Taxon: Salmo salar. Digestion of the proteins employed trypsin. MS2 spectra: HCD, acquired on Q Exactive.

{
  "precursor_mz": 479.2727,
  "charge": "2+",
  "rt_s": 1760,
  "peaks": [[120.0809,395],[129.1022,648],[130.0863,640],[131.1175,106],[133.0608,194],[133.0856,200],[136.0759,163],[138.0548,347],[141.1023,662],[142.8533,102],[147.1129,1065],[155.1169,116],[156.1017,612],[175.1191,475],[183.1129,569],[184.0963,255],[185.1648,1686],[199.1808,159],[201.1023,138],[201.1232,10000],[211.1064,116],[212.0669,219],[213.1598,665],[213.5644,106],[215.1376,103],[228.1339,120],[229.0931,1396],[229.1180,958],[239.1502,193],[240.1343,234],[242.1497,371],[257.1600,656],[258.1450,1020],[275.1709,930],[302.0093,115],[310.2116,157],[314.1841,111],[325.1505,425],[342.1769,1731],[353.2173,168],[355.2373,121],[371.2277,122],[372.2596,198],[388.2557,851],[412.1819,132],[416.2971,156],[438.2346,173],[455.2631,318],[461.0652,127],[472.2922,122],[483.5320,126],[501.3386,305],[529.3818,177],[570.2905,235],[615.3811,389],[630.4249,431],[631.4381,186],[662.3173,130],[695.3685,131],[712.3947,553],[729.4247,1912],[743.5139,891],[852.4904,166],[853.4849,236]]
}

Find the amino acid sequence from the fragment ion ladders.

The precursor appears at m/z 479.2727 with charge 2+; its neutral mass is 956.531 Da.

y-ion ladder, read starting at the C-terminus, from H2O plus a proton (19.018):
y1 147.1129: +128.0951 = K
y2 275.1709: +128.0580 = Q
y3 388.2557: +113.0848 = L/I
y4 501.3386: +113.0829 = L/I
y5 615.3811: +114.0425 = N
y6 729.4247: +114.0436 = N
MH+ exceeds the last y ion by 228.11, corresponding to a gap that fits D + L/I, or E + V (order open)

b series | from N-terminus | start H+ (1.007):
b2 229.1180: +228.1107 = a gap that fits D + L/I, or E + V, or M + P (order open)
b(n) 570.2905: +341.1725 = a gap that this step does not resolve
Mass difference, last b ion to MH+ minus H2O: 369.24 = a gap that this step does not resolve

So far the sequence reads [228.1107]NNLLQK, with masses in place of the unread parts. Mass does not tell L from I, so L stands for either.

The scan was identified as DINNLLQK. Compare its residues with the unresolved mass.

DI accounts for the 228.1107 gap (calc. 228.111).
Calculated mass 956.529 Da; observed 956.531 Da.

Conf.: confident, 99%
Ion assignments: y1-H2O at 129.10, y1-NH3 at 130.09, y1 at 147.11, a2 at 201.12, b2-H2O at 211.11, internal IN at 228.13, internal NN at 229.09, b2 at 229.12, internal LQ at 242.15, y2-H2O at 257.16, y2-NH3 at 258.15, y2 at 275.17, b3-H2O at 325.15, internal INN at 342.18, y3-NH3 at 371.23, y3 at 388.26, internal INNL at 455.26, y4 at 501.34, b5 at 570.29, y5 at 615.38, y6-NH3 at 712.39, y6 at 729.42